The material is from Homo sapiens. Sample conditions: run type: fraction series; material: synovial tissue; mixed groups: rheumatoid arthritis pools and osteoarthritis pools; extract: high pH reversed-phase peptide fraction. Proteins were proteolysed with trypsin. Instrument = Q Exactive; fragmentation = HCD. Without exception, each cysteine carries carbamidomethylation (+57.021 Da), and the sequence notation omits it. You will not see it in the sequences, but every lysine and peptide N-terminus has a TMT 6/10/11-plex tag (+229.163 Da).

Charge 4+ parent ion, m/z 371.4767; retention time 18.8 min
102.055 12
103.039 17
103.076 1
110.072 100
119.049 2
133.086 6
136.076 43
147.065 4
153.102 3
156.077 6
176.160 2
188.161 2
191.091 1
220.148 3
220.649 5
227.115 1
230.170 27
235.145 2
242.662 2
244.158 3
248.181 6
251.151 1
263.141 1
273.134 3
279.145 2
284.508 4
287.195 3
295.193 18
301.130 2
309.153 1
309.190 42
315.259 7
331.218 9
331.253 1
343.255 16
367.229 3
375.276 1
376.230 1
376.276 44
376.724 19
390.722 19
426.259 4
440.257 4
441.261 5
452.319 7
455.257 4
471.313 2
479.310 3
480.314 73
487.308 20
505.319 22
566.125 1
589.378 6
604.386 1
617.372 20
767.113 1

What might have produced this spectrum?
1. IHHYVVEK (very high, 99%)

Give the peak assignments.
102.055 (imm(E)); 110.072 (imm(H)); 136.076 (imm(Y)); 230.170 (intact tag); 235.145 (int YV-CO); 244.158 (y2-H2O 2+); 263.141 (int YV); 273.134 (int HY-CO); 301.130 (int HY); 309.190 (b3 2+); 315.259 (a1); 343.255 (b1); 376.276 (y1); 390.722 (b4 2+); 440.257 (b5 2+); 452.319 (a2); 480.314 (b2); 487.308 (y2-H2O); 505.319 (y2); 589.378 (a3); 604.386 (y3); 617.372 (b3)

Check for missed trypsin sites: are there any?
Missed sites: 0.

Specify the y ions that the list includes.
y1, y2 and y3.

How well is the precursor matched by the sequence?
Calc. m/z 371.4763, error +1.1 ppm.